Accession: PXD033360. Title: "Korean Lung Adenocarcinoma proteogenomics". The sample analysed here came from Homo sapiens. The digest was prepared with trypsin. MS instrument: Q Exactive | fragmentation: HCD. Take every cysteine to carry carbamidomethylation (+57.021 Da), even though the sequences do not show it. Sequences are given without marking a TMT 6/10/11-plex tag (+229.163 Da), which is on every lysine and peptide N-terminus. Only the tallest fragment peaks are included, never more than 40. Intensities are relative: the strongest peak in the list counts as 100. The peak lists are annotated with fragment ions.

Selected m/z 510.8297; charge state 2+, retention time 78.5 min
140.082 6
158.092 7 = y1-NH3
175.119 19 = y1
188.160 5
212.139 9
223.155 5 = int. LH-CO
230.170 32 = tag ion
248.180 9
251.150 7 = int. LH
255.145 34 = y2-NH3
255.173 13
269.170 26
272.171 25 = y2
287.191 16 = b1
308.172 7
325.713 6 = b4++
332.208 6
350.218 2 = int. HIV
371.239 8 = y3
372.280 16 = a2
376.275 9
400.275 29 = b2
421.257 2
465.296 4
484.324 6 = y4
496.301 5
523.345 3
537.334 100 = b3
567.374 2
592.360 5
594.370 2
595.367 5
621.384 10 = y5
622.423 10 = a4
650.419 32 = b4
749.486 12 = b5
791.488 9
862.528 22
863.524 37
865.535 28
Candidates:
  GLHIVPR: high, 99%
Modified residues: only the fixed ones; Chemical formula: C44[13C]4H82N13[15N]O10; Monoisotopic mass: 1019.6443 Da; Precursor error: +0.5 ppm; Bonds covered: 6 of 6; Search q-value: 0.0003; Residues whose order the peaks leave open: none